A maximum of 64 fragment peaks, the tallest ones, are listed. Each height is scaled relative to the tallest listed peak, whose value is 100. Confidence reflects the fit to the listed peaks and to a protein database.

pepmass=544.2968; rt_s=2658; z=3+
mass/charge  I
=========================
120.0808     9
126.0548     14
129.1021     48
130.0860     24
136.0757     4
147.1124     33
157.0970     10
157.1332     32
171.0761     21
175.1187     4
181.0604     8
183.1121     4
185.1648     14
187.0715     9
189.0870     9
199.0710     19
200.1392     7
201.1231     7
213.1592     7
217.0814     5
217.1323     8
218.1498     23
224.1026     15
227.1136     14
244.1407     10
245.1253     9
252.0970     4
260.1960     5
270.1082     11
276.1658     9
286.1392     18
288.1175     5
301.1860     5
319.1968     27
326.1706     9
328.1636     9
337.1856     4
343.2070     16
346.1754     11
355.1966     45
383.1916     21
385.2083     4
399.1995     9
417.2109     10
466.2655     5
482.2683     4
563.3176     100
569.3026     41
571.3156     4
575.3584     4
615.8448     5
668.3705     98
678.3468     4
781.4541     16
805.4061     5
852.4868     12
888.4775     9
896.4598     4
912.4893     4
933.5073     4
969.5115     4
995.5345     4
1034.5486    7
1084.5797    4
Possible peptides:
#1 ESAIVSRPLN[Deamidated]PFTAK (very high)
Modifications: deamidation on N10
Precursor error: -2.5 ppm
Bond coverage: 10 of 14
Protein: Nitric oxide synthase-interacting protein (NOSIP, Q9Y314)
Residues: 118-132
Species: Homo sapiens
Precursor neutral mass: 1629.869 Da
Assigned peaks:
- y1, 147.1124
- y2, 218.1498
- y3, 319.1968
- y4, 466.2655
- y5, 563.3176
- y6, 678.3468
- y8, 888.4775
- y11++, 615.8448
- b2, 217.0814
- b3, 288.1175
- y1-H2O, 129.1021
- y1-NH3, 130.0860
- y2-H2O, 200.1392
- y2-NH3, 201.1231
- y3-H2O, 301.1860
- b2-H2O, 199.0710
- b3-H2O, 270.1082
- b4-H2O, 383.1916
- a2, 189.0870
- int PLN[Deamidated], 326.1706
- int PFT-H2O, 328.1636
- int VSR, 343.2070
- int PFT, 346.1754
- int PFTA, 417.2109
- int RPLN[Deamidated], 482.2683
- imm. F, 120.0808

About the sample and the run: In terms of species, the sample is from Homo sapiens. Peptides were generated by digestion with trypsin. Fragmented using HCD.